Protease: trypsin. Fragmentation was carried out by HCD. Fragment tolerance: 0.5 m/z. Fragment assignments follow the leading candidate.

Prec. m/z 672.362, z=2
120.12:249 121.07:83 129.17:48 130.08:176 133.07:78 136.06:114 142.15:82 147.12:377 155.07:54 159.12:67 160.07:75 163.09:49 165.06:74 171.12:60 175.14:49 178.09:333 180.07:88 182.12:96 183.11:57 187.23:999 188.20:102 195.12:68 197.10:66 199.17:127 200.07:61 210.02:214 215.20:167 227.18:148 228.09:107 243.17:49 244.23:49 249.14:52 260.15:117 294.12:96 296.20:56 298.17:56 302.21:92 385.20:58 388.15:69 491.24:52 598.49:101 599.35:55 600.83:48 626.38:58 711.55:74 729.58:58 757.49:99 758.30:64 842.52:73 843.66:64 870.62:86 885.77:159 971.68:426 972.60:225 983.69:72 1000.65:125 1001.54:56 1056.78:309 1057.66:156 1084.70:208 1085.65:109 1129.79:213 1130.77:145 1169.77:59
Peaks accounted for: 129.17 y2-H2O; 147.12 y2; 187.23 a2; 197.10 b2-H2O; 215.20 b2; 260.15 y3; 598.49 y6-H2O; 711.55 b6-NH3; 885.77 y8; 971.68 b8; 972.60 b8 isotope; 983.69 y9-NH3; 1000.65 y9; 1001.54 y9 isotope; 1084.70 b9; 1085.65 b9 isotope; 1129.79 y10; 1130.77 y10 isotope; 1169.77 a10
Best hit: TIEDLRDQILGA
Assignment confidence: firm, 99%
Modified residues: none
Molecular formula: C57H98N16O21
Calculated monoisotopic mass: 1342.7092 Da